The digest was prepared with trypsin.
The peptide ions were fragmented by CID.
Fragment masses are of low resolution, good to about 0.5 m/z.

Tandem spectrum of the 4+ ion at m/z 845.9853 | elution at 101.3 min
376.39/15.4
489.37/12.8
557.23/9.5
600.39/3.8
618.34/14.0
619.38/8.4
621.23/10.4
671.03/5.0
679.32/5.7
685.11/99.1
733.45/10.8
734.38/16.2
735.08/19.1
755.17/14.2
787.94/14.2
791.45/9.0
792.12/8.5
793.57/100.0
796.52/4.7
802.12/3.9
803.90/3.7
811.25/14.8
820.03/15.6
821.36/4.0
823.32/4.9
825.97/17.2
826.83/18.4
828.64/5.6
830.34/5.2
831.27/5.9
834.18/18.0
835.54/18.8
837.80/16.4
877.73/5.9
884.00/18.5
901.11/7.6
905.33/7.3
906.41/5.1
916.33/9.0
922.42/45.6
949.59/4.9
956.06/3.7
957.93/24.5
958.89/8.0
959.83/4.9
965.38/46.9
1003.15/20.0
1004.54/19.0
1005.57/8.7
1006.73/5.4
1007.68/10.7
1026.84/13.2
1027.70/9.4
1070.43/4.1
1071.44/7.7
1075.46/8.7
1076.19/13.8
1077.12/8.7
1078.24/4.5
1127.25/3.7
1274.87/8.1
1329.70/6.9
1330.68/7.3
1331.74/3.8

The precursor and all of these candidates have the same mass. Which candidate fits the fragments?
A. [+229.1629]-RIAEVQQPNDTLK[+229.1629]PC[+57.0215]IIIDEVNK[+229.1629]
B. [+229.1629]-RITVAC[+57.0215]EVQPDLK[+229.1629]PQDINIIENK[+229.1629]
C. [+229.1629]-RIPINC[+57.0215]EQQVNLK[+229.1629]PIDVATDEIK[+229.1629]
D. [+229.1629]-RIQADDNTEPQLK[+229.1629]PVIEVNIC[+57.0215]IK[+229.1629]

C fits best. How many b and y ions match? 2 for A, 5 for B, 24 for C and 6 for D.

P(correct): 0.99
Peaks accounted for:
376.39 → y1 +K[+229.1629]
489.37 → y2 +I
618.34 → y3 +E
733.45 → y4 +D
1004.54 → y7 +VAT
1329.70 → y10 +PID
957.93 → y13^2 +NLK[+229.1629]
734.38 → b10^2
791.45 → b11^2 +N
1026.84 → b13^2 +LK[+229.1629]
1075.46 → b14^2 +P
793.57 → b16^3 +ID
600.39 → y3-H2O
685.11 → b9^2 or b13^3
1005.57 → y7 isotope